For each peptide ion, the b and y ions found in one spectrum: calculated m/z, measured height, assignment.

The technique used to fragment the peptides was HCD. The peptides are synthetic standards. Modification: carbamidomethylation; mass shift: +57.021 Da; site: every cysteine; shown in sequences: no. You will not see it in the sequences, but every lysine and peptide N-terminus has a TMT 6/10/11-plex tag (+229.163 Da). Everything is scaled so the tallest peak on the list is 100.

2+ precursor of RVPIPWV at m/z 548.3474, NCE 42
118.086(4) (y1),
304.166(43) (y2),
348.242(42) (b4++),
386.271(47) (b1),
396.768(100) (b5++),
401.218(41) (y3),
485.340(17) (b2),
489.808(10) (b6++),
582.393(17) (b3),
695.477(54) (b4),
792.529(2) (b5)

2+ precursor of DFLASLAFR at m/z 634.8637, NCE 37
175.119(96) (y1),
322.187(12) (y2),
345.197(67) (b1),
393.224(11) (y3),
492.266(45) (b2),
506.309(7) (y4),
593.341(16) (y5),
605.350(38) (b3),
664.378(29) (y6),
676.387(52) (b4),
763.419(100) (b5),
777.462(24) (y7),
876.503(44) (b6),
924.530(90) (y8),
947.540(66) (b7),
1094.608(17) (b8)

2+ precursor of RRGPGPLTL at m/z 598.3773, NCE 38
132.102(12) (y1),
233.150(67) (y2),
377.238(41) (b5++),
386.271(34) (b1),
425.764(23) (b6++),
443.286(25) (y4),
482.306(61) (b7++),
532.830(100) (b8++),
597.361(46) (y6),
654.382(42) (y7),
753.468(5) (b5),
810.483(39) (y8)

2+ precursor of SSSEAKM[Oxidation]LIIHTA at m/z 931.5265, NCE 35
191.103(6) (y2),
317.202(12) (b1),
328.162(58) (y3),
404.234(8) (b2),
441.246(13) (y4),
491.266(6) (b3),
524.806(12) (b6++),
554.330(4) (y5),
598.323(25) (b7++),
620.309(21) (b4),
654.865(100) (b8++),
711.407(100) (b9++),
767.949(88) (b10++),
836.479(35) (b11++),
887.003(10) (b12++),
1048.604(23) (b6),
1195.639(12) (b7),
1308.723(19) (b8),
1421.807(15) (b9),
1534.891(10) (b10)

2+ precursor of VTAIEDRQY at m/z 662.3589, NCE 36
182.081(9) (y1),
310.140(8) (y2),
329.239(61) (b1),
430.286(34) (b2),
466.241(100) (y3),
501.323(84) (b3),
507.793(76) (b7++),
571.822(16) (b8++),
581.268(45) (y4),
614.407(77) (b4),
710.310(10) (y5),
743.450(57) (b5),
823.394(11) (y6),
858.477(60) (b6),
894.432(19) (y7),
995.479(68) (y8),
1014.578(1) (b7)

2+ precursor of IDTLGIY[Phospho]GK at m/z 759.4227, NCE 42
343.254(36) (b1),
376.276(25) (y1),
433.297(35) (y2),
458.281(100) (b2),
559.329(40) (b3),
672.413(17) (b4),
676.327(18) (y3),
729.434(32) (b5),
789.411(6) (y4),
842.518(11) (b6),
846.432(19) (y5),
959.516(5) (y6),
1060.564(6) (y7),
1085.548(2) (b7),
1175.591(3) (y8)

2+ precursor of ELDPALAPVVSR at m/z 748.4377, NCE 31
175.119(4) (y1),
262.151(1) (y2),
359.213(10) (b1),
472.297(6) (b2),
557.341(4) (y5),
587.324(72) (b3),
628.378(4) (y6),
741.462(3) (y7),
755.414(6) (b5),
812.499(1) (y8),
868.498(8) (b6),
909.552(100) (y9),
939.535(14) (b7),
1024.579(7) (y10),
1135.656(2) (b9),
1137.663(7) (y11),
1234.724(1) (b10),
1321.756(2) (b11)